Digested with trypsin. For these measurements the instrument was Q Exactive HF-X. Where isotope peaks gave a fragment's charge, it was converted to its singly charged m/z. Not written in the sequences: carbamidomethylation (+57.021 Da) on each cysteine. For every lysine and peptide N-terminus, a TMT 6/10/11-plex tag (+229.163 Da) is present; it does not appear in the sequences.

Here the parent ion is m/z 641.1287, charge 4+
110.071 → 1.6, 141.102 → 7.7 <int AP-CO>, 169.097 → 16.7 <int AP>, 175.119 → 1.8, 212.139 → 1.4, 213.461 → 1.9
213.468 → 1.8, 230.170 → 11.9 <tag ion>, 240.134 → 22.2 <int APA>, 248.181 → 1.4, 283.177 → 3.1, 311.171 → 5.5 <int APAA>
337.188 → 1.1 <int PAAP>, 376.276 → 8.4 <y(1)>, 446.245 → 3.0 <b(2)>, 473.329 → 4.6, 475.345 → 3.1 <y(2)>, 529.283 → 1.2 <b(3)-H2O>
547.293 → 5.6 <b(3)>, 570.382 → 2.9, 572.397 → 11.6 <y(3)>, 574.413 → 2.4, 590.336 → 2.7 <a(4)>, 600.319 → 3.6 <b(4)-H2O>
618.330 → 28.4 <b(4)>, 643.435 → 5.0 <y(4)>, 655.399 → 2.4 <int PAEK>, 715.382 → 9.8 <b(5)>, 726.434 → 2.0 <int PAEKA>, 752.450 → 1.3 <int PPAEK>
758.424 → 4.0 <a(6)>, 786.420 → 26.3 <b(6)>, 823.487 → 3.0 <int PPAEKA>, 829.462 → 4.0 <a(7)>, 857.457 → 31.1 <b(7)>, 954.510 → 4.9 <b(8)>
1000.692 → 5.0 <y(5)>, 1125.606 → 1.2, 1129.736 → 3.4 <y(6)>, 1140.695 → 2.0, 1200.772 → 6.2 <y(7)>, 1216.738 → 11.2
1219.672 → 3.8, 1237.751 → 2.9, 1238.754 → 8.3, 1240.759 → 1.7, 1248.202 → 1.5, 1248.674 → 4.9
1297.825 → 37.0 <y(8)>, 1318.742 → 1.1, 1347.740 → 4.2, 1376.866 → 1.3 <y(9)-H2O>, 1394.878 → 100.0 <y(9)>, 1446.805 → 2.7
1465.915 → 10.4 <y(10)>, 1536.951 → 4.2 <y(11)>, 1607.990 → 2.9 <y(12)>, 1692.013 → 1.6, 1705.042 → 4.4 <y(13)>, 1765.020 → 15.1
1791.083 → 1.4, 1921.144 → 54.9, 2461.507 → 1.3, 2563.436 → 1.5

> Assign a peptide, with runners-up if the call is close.
SETAPAAPAAAPPAEKAPVK
Estimated probability: 99%

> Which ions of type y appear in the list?
y1, y2, y3, y4, y5, y6, y7, y8, y9, y10, y11, y12 and y13.

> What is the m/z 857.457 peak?
The signal at m/z 857.457 is annotated b(7): the first 7 residues (SETAPAA), charge 1+.

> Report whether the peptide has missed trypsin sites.
Yes; the enzyme missed 1, after K16.